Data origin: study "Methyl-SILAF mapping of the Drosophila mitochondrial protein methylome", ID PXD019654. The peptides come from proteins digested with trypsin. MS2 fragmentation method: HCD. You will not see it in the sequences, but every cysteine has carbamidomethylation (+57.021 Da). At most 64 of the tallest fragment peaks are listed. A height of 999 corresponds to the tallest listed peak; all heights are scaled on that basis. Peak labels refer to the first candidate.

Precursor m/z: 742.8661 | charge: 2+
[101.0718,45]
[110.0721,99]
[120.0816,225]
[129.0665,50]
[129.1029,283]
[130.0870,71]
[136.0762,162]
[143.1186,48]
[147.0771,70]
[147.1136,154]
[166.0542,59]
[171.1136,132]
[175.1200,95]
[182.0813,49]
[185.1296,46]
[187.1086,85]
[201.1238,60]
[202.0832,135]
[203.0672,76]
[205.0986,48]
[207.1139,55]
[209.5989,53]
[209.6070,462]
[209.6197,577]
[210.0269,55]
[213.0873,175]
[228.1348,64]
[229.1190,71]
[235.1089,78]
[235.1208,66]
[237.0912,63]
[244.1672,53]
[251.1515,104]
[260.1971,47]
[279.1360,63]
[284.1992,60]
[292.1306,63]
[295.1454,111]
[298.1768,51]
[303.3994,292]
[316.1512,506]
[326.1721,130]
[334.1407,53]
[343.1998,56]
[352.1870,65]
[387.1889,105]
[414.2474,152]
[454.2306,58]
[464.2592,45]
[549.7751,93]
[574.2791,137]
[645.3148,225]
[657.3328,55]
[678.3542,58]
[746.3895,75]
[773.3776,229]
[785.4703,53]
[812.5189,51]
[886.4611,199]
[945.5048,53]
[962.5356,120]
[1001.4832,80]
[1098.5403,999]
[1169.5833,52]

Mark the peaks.
175.12 is y1 +R | 414.25 is y4 +PAA | 574.28 is y5 +C | 645.31 is y6 +A | 773.38 is y7 +Q | 886.46 is y8 +I | 1001.48 is y9 +D | 1098.54 is y10 +P | 549.78 is y10++ | 1169.58 is y11 +A | 203.07 is b2 +SD | 316.15 is b3 +L | 387.19 is b4 +A | 326.17 is int(PDI) | 454.23 is int(PDIQ) | 101.07 is Q immonium

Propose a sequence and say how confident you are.
  SDLAPDIQACPAAR 99%

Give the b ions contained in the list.
b2, b3 and b4.

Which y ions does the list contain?
y1, y4, y5, y6, y7, y8, y9, y10 and y11.